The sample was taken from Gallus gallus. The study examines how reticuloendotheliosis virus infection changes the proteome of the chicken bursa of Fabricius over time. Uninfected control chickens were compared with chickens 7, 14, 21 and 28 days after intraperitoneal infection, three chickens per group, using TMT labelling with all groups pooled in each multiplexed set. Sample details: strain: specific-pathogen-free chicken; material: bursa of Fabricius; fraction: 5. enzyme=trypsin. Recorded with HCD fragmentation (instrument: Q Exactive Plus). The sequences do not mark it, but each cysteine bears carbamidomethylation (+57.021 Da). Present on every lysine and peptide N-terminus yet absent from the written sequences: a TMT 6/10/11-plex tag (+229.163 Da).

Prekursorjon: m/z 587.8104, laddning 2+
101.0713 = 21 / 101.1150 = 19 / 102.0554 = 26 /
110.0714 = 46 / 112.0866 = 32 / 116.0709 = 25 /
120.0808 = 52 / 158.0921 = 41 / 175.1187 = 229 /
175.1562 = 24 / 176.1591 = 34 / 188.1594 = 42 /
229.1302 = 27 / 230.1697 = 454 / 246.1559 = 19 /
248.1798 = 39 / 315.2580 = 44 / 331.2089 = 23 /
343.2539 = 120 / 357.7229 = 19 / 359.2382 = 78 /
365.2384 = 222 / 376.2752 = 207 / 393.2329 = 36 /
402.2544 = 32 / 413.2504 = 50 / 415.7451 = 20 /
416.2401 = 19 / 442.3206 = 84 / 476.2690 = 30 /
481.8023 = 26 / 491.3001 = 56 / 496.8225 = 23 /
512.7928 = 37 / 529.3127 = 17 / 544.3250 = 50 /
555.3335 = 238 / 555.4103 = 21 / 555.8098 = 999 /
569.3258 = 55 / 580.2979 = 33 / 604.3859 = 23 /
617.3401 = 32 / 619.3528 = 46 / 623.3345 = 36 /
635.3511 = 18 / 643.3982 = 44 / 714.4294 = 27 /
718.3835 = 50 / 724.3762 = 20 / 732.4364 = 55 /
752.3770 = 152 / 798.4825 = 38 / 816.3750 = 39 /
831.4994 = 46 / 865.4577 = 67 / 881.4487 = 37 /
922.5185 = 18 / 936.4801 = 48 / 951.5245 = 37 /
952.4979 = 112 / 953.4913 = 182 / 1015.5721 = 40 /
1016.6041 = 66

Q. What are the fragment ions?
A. y1 +R (175.1187), y2 +A (246.1559), y3 +L (359.2382), y5 +FE (635.3511), b1 +Y (393.2329), b4 +M[Oxidation]FE (816.3750), y1-NH3 (158.0921), y2-NH3 (229.1302), y5-H2O (617.3401), y6-CH4SO (718.3835), b2-CH4SO (476.2690), b3-CH4SO (623.3345), b4-CH4SO (752.3770), a1 (365.2384), prec-CH4SO(2+) (555.8098), immonium E (102.0554), immonium R-NH3 (112.0866), immonium F (120.0808), whole tag (230.1697)

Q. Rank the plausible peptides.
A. YM[Oxidation]FELAR
ID confidence: confident

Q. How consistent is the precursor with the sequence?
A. From the calculated m/z, 587.8100, an error of +0.6 ppm follows.

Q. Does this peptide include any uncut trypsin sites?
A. It has none.

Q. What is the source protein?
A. Vitamin D-binding protein (GC, A0A8V0XCT6), residues 377 to 383 (other genes whose proteins hold it: 1).